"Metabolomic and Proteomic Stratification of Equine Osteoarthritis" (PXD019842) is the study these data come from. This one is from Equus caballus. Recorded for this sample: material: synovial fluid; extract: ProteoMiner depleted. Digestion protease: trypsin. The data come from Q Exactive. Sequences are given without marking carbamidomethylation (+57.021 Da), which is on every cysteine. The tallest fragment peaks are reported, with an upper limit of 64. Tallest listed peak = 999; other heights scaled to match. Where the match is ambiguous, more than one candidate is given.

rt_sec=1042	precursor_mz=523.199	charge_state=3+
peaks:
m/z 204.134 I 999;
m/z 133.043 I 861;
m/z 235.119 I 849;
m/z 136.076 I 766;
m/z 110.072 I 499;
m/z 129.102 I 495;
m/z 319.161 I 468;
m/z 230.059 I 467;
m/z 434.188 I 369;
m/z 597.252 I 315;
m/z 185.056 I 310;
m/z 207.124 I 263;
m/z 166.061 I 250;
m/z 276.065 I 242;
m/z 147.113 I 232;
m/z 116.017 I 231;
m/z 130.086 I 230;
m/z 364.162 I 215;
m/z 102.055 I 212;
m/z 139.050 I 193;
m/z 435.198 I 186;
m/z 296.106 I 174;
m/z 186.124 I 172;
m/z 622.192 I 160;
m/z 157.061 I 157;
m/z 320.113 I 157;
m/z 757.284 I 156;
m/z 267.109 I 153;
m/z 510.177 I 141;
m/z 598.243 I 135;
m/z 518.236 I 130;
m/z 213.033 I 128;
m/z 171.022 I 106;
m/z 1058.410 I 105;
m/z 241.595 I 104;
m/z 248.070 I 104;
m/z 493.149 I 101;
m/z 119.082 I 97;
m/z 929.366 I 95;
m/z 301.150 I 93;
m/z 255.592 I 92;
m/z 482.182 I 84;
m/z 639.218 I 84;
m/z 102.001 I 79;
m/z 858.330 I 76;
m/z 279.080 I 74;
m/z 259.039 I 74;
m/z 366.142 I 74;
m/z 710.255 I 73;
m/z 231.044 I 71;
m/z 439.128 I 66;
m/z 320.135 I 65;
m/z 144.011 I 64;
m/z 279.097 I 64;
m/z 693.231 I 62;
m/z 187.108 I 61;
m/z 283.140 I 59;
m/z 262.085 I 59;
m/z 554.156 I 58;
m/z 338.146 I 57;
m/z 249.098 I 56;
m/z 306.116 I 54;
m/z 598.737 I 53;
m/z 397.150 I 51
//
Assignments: 204.134: y2, 133.043: a1, 235.119: internal PH, 136.076: immonium Y, 110.072: immonium H, 129.102: y1-H2O, 319.161: y3, 434.188: y4, 597.252: y5, 207.124: internal PH-CO, 276.065: b2, 147.113: y1, 130.086: y1-NH3, 364.162: internal PHE, 102.055: immonium E, 435.198: internal PHEA, 186.124: y2-H2O, 320.113: b5++, 757.284: y6, 267.109: internal HE, 510.177: b4, 598.243: y10++, 1058.410: y9, 248.070: a2, 929.366: y8, 301.150: y3-H2O, 255.592: b4++, 482.182: a4, 639.218: b5, 858.330: y7, 710.255: b6, 439.128: internal CYD, 320.135: internal HEA-H2O, 279.097: internal YD, 187.108: y2-NH3, 262.085: internal TC, 554.156: internal CYDD, 338.146: internal HEA, 249.098: internal HE-H2O, 397.150: b7-H2O++
Hits: {"CDPHEATCYDDGK": 0.99}
Modified residues: only the fixed ones
Molecular formula: C62H90N18O26S2
Monoisotopic mass: 1566.5715 Da
Bond coverage: 11 of 12
Species: Equus caballus
Precursor neutral mass: 1566.575 Da
Order taken from the database: C1-D2